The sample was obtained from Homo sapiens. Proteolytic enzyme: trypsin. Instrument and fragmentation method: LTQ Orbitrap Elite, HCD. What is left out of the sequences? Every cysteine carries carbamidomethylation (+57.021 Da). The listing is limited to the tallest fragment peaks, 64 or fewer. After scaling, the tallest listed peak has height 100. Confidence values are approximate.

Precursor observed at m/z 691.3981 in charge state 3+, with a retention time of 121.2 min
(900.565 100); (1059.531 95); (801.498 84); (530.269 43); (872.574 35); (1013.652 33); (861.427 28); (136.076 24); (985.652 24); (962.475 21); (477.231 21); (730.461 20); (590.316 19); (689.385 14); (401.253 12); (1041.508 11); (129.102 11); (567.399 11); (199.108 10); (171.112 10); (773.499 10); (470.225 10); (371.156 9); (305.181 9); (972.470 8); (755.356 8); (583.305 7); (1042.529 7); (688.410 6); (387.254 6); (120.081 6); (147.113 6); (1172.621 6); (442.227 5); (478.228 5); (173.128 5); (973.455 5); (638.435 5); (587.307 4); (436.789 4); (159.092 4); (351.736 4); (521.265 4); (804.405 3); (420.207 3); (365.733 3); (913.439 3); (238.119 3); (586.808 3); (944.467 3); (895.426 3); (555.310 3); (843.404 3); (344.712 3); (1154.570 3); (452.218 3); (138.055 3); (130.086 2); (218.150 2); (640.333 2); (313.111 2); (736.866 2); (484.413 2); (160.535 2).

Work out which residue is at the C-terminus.
Lysine (K)

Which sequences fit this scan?
1. ARLLIYAVLPTGDVIGDSAK, probability 99%

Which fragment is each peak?
129.102 y1-H2O, 130.086 y1-NH3, 136.076 immonium Y, 147.113 y1, 171.112 int AV, 199.108 int PT, 218.150 y2, 305.181 y3, 365.733 b6 2+, 371.156 int PTGD, 401.253 b7 2+, 420.207 y4, 470.225 int PTGDV, 477.231 y5, 521.265 y11-H2O 2+, 530.269 y11 2+, 567.399 b5, 583.305 int PTGDVI, 586.808 y12 2+, 587.307 y12 2+ iso1, 590.316 y6, 689.385 y7, 730.461 b6, 773.499 a7, 801.498 b7, 804.405 y8, 861.427 y9, 872.574 a8, 900.565 b8, 944.467 y10-H2O, 962.475 y10, 985.652 a9, 1013.652 b9, 1041.508 y11-H2O, 1059.531 y11, 1172.621 y12

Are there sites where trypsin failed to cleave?
Missed cleavages: 1; C-terminal to R2.